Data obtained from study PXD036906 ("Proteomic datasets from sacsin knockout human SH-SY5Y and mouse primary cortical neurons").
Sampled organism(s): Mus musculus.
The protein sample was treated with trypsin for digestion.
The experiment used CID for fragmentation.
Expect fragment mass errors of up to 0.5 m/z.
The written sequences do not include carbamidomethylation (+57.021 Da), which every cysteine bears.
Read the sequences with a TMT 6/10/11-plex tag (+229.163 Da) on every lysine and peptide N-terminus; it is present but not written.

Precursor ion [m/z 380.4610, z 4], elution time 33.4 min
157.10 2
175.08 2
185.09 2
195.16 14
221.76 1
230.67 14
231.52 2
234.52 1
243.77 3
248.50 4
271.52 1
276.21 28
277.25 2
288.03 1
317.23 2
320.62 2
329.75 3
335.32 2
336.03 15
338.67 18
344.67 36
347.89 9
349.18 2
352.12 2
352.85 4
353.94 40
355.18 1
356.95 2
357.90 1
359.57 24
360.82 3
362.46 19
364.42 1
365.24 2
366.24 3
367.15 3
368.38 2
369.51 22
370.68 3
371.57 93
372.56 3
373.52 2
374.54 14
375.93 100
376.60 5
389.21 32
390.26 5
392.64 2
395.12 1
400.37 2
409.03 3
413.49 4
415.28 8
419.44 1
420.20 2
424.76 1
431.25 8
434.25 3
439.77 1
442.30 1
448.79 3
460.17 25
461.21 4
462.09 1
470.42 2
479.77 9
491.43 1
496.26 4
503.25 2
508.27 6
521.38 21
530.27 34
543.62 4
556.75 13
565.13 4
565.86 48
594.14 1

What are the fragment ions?
195.16 [y3^2] | 230.67 [y4^2] | 276.21 [y2] | 329.75 [y6^2] | 353.94 [b7^3] | 375.93 [precursor-18^4] | 389.21 [y3] | 390.26 [y3 M+1] | 431.25 [b5^2] | 460.17 [y4] | 461.21 [y4 M+1] | 479.77 [b6^2] | 496.26 [b2] | 521.38 [b7-18^2] | 530.27 [b7^2] | 556.75 [b8-18^2] | 565.86 [b8^2]

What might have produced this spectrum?
EHHIDPTAITR [near certain]